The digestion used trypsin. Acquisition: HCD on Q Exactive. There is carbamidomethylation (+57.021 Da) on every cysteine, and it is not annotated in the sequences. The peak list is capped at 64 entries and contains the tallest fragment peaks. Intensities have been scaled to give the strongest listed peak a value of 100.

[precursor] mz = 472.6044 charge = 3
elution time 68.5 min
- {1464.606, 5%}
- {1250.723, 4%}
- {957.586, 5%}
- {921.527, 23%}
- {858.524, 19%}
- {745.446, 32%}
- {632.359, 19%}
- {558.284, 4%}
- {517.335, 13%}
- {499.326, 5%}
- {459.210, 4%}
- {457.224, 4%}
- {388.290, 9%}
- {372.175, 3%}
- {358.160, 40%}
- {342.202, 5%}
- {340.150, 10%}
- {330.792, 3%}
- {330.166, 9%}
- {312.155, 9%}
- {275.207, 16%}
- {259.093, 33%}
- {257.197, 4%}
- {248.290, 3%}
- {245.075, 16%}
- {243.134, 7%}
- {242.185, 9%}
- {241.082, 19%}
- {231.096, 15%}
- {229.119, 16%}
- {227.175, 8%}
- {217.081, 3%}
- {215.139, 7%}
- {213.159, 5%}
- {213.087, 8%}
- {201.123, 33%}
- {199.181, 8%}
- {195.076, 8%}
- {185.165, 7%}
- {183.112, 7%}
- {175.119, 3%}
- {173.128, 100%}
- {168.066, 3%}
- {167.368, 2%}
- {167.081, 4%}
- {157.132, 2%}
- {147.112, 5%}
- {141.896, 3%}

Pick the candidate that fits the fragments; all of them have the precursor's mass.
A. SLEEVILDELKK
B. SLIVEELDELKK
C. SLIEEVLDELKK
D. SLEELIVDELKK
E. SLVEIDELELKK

Best fit: A
Looking at matched b and y ions, we get 12 for A, 7 for B, 7 for C, 9 for D and 5 for E.

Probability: 0.99
Ions assigned:
147.112: y1
275.207: y2
388.290: y3
517.335: y4
632.359: y5
745.446: y6
858.524: y7
957.586: y8
201.123: b2
330.166: b3
459.210: b4
558.284: b5
257.197: y2-18
499.326: y4-18
183.112: b2-18
312.155: b3-18
173.128: a2
185.165: int. VI-28
199.181: int. IL-28
213.159: int. VI
215.139: int. LE-28
217.081: int. DE-28
227.175: int. IL
229.119: int. EV
231.096: int. EE-28
241.082: int. EE-18
242.185: int. LK
243.134: int. LE
245.075: int. DE
259.093: int. EE
340.150: int. EEV-18
342.202: int. EVI
358.160: int. EEV
372.175: int. LEE